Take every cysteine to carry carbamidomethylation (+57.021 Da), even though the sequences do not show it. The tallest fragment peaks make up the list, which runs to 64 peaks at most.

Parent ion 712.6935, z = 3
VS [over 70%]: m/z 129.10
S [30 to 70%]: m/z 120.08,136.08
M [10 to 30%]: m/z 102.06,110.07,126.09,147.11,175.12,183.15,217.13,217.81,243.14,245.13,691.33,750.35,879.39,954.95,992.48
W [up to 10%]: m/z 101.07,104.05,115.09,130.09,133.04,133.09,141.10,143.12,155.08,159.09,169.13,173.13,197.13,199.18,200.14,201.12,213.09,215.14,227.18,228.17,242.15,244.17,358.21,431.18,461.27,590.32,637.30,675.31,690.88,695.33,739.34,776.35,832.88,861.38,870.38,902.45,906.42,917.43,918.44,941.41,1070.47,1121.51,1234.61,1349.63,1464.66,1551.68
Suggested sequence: KVPFISDDLEIECEGKEK (50%); or KVPFLSDDLEIECEGKEK (50%)
I/L variants: identical fragment masses.
Measured neutral mass: 2135.059 Da
Ions assigned (best match): immonium E at 102.06; immonium F at 120.08; y1-H2O at 129.10; y1-NH3 at 130.09; immonium C(cam) at 133.04; y1 at 147.11; b2 at 228.17; internal PFI at 358.21; internal ISDD at 431.18; y4 at 461.27; y5 at 590.32; y11++ at 675.31; y6 at 750.35; y13++ at 776.35; y14++ at 832.88; y7-H2O at 861.38; y7 at 879.39; b8 at 902.45; y15++ at 906.42; y16++ at 954.95; y8 at 992.48; y9 at 1121.51; y10 at 1234.61; y11 at 1349.63; y12 at 1464.66; y13 at 1551.68

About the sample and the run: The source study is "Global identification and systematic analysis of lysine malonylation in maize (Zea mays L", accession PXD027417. The sample material stems from Zea mays. Protease for the digest: trypsin. Fragment spectra were generated by HCD and measured on Q Exactive Plus.